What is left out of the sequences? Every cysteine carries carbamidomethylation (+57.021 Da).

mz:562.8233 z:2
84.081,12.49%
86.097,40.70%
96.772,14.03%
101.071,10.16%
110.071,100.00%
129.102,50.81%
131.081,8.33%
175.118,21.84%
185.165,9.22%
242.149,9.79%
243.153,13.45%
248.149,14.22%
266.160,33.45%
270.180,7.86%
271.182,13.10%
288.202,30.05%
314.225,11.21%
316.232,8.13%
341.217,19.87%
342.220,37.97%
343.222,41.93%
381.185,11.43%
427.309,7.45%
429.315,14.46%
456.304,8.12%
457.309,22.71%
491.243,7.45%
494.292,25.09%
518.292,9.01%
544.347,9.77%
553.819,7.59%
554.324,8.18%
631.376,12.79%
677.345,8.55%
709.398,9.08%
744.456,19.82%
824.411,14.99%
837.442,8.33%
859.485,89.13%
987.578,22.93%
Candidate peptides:
1) HKDLITEIR, 99%
Explained intensity: 57%; Backbone bonds with an ion: 7 of 8; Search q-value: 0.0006; Measured neutral mass: 1123.632 Da; Stretches of unproven order: T6-E7
Peak identities:
m/z 84.081: Imm-K-NH3
m/z 86.097: Imm-L/I
m/z 110.071: Imm-H
m/z 175.118: y1
m/z 248.149: b2-H2O
m/z 266.160: b2
m/z 288.202: y2
m/z 381.185: b3
m/z 494.292: y8++
m/z 518.292: y4
m/z 553.819: parent-H2O++
m/z 554.324: parent-H2O++ isotope
m/z 631.376: y5
m/z 744.456: y6
m/z 837.442: b7
m/z 859.485: y7
m/z 987.578: y8

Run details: The sample: organism: Synechococcus; treatment: cyanophage infection. Proteolytic enzyme: trypsin. Instrument: Q Exactive; fragmentation: HCD.